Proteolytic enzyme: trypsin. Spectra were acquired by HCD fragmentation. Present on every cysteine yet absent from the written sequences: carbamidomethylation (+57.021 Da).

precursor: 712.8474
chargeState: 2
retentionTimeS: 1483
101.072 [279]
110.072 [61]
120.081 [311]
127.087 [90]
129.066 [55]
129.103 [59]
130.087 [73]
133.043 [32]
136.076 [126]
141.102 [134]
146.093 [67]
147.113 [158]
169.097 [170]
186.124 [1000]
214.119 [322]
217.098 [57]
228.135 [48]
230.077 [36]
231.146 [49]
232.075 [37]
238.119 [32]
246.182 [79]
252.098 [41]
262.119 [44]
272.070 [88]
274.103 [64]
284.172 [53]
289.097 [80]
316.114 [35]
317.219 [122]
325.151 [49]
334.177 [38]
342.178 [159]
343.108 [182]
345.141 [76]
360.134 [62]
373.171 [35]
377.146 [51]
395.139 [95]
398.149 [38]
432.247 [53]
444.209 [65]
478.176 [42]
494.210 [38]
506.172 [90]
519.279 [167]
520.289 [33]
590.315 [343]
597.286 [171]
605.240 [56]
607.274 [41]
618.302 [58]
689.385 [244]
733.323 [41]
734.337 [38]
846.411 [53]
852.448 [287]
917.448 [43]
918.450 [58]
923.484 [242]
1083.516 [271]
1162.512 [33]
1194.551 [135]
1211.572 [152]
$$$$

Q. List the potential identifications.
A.
- NVQCAYVASDAVK: 0.99

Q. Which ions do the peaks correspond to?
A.
147.113 → y1
246.182 → y2
317.219 → y3
432.247 → y4
519.279 → y5
590.315 → y6
689.385 → y7
852.448 → y8
923.484 → y9
1083.516 → y10
1211.572 → y11
214.119 → b2
342.178 → b3
129.103 → y1-H2O
130.087 → y1-NH3
1194.551 → y11-NH3
597.286 → y11-H2O++
325.151 → b3-NH3
186.124 → a2
228.135 → int. VQ
232.075 → int. CA
274.103 → int. ASD
289.097 → int. QC
334.177 → int. AYV
345.141 → int. ASDA
360.134 → int. QCA
373.171 → int. VASD
395.139 → int. CAY
494.210 → int. CAYV
101.072 → imm Q
133.043 → imm C(cam)
136.076 → imm Y
Another precursor seems to contribute: FNDEALDGNYHK [z=2] - b2 262.119, y2 284.172, b3 377.146, y5 618.302, y6 733.323, y7 846.411, y8 917.448